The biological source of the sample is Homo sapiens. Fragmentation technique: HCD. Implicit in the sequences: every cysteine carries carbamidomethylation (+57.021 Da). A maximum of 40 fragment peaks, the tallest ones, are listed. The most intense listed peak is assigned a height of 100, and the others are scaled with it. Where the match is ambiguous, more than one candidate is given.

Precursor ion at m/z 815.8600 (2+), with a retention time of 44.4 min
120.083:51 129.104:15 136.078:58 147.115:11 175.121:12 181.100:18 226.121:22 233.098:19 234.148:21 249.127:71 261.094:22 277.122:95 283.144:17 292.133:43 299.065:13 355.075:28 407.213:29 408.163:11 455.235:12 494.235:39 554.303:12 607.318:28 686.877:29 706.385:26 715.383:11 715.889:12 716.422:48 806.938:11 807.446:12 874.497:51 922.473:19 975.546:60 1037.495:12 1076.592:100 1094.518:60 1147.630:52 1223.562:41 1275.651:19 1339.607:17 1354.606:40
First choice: FEMEGDSEVIMESK (confidence 0.99)
Theoretical neutral mass: 1629.6902 Da
Explained intensity: 46%
Cleavages seen: 10 of 13
Precursor neutral mass: 1629.705 Da
Stretches of unproven order: F1-E2, S7-E8, M11-E12
Ion assignments: [(147.115, "y1"), (234.148, "y2"), (494.235, "y4"), (607.318, "y5"), (706.385, "y6"), (922.473, "y8"), (1037.495, "y9"), (1094.518, "y10"), (1223.562, "y11"), (1354.606, "y12"), (277.122, "b2"), (408.163, "b3"), (129.104, "y1-H2O"), (249.127, "a2"), (233.098, "EM-CO internal"), (261.094, "EM internal"), (120.083, "Imm-F")]